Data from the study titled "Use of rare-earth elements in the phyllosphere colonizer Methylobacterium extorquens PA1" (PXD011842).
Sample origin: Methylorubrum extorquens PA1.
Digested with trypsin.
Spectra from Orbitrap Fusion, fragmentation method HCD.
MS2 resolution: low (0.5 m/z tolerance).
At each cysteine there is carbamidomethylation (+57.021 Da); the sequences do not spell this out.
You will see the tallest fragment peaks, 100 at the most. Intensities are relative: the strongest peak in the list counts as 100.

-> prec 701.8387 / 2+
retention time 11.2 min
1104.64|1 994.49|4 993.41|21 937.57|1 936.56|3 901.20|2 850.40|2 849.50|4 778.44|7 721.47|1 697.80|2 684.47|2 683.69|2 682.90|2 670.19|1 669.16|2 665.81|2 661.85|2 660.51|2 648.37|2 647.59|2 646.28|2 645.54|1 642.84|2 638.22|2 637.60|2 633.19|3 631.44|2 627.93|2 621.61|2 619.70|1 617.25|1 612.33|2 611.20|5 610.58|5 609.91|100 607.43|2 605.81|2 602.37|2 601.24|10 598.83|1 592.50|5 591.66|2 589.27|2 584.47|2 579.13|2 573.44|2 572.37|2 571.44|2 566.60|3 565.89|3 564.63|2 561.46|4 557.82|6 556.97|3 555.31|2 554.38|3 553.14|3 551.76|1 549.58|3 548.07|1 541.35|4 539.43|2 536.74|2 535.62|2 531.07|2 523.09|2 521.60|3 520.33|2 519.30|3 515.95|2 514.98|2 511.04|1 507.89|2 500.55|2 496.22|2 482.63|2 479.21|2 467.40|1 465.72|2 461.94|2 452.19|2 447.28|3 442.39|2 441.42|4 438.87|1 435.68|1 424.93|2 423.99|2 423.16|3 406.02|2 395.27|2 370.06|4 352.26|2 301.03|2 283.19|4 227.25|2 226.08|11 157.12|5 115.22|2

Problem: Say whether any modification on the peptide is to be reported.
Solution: The answer is no.

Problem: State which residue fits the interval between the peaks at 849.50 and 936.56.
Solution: It works out to 87.06, which fits serine (S) (residue mass 87.03).

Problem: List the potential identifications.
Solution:
1) AIPQGSAGGGSGGGSSR [very strong, 99%]

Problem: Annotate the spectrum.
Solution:
849.50,y11
936.56,y12
993.41,y13
561.46,y14^2
609.91,y15^2
554.38,b6
589.27,y7-H2O
601.24,y15-H2O^2 or y15-NH3^2
850.40,y11 isotope
937.57,y12 isotope
994.49,y13 isotope

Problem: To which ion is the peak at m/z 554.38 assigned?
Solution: m/z 554.38: b6, the first 6 residues (AIPQGS), charge 1+.

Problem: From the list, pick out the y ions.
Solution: y11, y12, y13, y14 and y15.